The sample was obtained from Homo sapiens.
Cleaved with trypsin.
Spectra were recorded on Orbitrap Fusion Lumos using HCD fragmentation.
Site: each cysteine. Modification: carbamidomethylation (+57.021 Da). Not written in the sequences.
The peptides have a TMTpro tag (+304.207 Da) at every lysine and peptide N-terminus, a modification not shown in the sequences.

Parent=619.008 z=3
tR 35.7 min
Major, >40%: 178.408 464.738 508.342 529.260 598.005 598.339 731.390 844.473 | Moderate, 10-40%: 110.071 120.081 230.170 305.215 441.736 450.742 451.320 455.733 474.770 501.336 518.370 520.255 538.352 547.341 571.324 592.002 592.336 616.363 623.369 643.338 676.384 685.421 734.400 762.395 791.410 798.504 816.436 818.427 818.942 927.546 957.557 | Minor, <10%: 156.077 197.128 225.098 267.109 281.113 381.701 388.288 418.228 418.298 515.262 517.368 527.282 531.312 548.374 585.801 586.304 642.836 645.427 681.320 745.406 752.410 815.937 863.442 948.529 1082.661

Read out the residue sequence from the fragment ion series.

The neutral mass calculated from the precursor m/z 619.008 and charge 3+ is 1854.002 Da.

y ladder (C-terminus first), start = water + proton (19.018):
y1 451.320: +432.302 = K(+304.21)
y2 538.352: +87.032 = S
y3 685.421: +147.069 = F
y4 798.504: +113.083 = L/I
y5 927.546: +129.042 = E
Mass difference, last y ion to MH+: 927.46 = a gap that this step does not resolve

Reading from the N-terminal end, the b series starts at a proton (1.007):
b1 418.298: +417.291 = L/I with the terminal +304.21
b2 547.341: +129.043 = E
b3 676.384: +129.043 = E
b4 791.410: +115.026 = perhaps D

b 791.410 plus y 927.546 differs from the neutral mass plus two protons by 137.06 = H

Result: LEE<gap 115.026>HELFSK, incomplete where a mass is shown. Leu and Ile weigh the same, so both are written L.

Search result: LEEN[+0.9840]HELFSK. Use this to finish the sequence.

115.026 = N[+0.9840] (calculated 115.027)
Total: 1854.002 Da calculated, 1854.002 Da from the precursor.

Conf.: very high
Fragment matches: immonium H 110.071, immonium F 120.081, intact tag 305.215, b1 418.298, y1 451.320, b5-H2O++ 455.733, b5++ 464.738, b6-H2O++ 520.255, b6++ 529.260, y2 538.352, b2 547.341, b7++ 585.801, b7++ 13C 586.304, b3 676.384, y3 685.421, b4 791.410, y4 798.504, y5 927.546